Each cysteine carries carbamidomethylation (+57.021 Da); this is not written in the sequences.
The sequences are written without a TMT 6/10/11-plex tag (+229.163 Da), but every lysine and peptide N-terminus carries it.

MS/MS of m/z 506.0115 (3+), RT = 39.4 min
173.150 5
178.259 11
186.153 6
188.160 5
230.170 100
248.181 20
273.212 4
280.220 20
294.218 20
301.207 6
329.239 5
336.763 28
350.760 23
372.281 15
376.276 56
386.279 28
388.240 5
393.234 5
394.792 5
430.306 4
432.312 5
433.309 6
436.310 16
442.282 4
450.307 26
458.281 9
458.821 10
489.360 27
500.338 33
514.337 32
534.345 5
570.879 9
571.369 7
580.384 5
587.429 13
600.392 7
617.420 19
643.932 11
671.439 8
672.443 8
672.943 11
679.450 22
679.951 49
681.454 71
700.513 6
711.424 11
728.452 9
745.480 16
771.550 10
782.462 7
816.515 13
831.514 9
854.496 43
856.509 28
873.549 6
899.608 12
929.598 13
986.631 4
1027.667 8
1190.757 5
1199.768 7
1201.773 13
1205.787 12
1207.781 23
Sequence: KLAQQIK
Conf.: 99%
Modified residues: only the fixed ones; Precursor mass error: +0.7 ppm; Intensity explained: 46%; Measured neutral mass: 1515.013 Da; Residues whose order the peaks leave open: none
Interpreted peaks:
mz,ion
230.170,cleaved tag
294.218,b1++
350.760,b2++
376.276,y1
386.279,b3++
450.307,b4++
489.360,y2
500.338,prec-NH3+++
514.337,b5++
570.879,b6++
587.429,b1
600.392,y3-NH3
617.420,y3
700.513,b2
728.452,y4-NH3
745.480,y4
771.550,b3
816.515,y5
899.608,b4
929.598,y6
1027.667,b5

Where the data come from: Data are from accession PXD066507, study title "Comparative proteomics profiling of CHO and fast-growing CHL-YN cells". The sample analysed here came from Cricetulus griseus. Recorded for this sample: tmt channels: CHO-K1-IgG cells, CHL-YN-IgG cells, lung tissue (triplicates); fraction: 24. The proteins underwent trypsin digestion. Instrument = Orbitrap Fusion Lumos; fragmentation = HCD.